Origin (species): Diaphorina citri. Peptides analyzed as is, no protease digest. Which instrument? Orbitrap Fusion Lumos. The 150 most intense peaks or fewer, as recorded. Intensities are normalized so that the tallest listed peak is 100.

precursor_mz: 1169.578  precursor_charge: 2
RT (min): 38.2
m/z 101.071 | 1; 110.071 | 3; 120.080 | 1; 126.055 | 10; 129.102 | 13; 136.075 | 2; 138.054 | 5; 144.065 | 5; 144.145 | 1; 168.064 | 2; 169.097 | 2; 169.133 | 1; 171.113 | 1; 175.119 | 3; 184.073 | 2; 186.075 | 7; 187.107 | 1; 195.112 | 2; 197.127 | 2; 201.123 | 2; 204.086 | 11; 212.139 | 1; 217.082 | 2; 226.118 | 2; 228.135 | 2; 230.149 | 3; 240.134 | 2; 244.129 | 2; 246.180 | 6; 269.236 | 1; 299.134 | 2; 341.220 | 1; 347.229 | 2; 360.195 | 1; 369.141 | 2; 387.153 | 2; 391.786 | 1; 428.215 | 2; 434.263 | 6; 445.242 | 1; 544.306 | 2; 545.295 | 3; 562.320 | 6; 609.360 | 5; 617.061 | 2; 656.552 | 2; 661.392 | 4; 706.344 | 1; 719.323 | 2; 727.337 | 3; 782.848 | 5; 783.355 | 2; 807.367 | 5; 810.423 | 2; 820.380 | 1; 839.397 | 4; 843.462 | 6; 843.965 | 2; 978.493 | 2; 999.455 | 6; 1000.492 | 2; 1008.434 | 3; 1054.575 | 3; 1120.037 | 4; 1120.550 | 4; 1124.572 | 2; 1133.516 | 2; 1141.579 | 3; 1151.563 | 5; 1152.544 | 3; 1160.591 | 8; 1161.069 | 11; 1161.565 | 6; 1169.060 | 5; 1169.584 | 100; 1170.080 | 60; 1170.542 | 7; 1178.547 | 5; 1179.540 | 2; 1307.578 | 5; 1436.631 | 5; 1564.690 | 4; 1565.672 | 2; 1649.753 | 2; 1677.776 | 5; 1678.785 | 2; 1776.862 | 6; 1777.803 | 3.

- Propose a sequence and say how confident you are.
  SESAYDAQRAVEEQIVQSTKV
Match confidence: 99%

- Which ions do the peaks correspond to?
  101.071 → imm. Q
136.075 → imm. Y
217.082 → b2
246.180 → y2
341.220 → int QIV
347.229 → y3
369.141 → int EEQ-H2O
387.153 → int EEQ
434.263 → y4
445.242 → int QSTK
544.306 → y5-H2O
545.295 → y5-NH3
562.320 → y5
661.392 → y6
782.848 → b14++
783.355 → b14++ 13C
839.397 → b15++
843.462 → y15++
843.965 → y15++ 13C
1008.434 → b9
1161.069 → precursor-NH3++
1161.565 → precursor-NH3++ 13C
1169.584 → precursor++
1170.080 → precursor++ 13C
1178.547 → b11
1179.540 → b11 13C
1307.578 → b12
1436.631 → b13
1564.690 → b14
1677.776 → b15
1678.785 → b15 13C
1776.862 → b16

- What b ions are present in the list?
  b2, b9, b11, b12, b13, b14, b15 and b16.

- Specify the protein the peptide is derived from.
  Aspartate, glycine, lysine and serine-rich protein (LOC103512488, A0A3Q0IZR5), residues 587 to 607.